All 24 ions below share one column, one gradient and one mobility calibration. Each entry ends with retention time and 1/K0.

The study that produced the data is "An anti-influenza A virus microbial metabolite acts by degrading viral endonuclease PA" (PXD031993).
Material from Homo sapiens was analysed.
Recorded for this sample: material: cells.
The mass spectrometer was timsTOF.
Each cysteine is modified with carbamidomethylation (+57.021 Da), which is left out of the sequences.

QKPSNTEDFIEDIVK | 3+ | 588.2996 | 55.2 min | 0.847
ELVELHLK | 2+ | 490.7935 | 35.6 min | 0.875
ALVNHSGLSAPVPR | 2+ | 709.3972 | 27.3 min | 1.026
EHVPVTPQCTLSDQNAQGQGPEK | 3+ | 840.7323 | 23.7 min | 0.965
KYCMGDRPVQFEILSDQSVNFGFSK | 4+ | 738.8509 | 66.1 min | 0.867
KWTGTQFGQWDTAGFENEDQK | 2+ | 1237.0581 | 50.7 min | 1.282
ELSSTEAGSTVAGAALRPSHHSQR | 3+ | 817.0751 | 19.5 min | 1.040
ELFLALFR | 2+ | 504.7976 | 81.1 min | 0.850
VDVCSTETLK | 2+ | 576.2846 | 19.9 min | 0.900
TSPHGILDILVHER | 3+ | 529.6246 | 56.4 min | 0.829
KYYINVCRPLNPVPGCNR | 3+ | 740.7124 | 36.5 min | 0.920
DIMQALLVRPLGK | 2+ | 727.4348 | 70.1 min | 1.057
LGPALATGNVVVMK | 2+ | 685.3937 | 50.8 min | 0.997
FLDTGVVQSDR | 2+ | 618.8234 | 31.8 min | 0.938
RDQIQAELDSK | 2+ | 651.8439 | 16.0 min | 0.952
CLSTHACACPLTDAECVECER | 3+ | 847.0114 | 33.6 min | 0.972
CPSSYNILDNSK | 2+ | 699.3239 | 31.2 min | 0.997
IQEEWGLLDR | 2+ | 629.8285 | 52.5 min | 0.939
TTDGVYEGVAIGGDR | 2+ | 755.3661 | 33.9 min | 1.043
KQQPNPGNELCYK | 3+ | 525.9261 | 14.0 min | 0.771
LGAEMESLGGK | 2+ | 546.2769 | 14.0 min | 0.865
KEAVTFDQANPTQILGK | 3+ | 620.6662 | 45.4 min | 0.839
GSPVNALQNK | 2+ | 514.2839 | 15.5 min | 0.859
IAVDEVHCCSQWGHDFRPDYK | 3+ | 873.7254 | 35.8 min | 0.991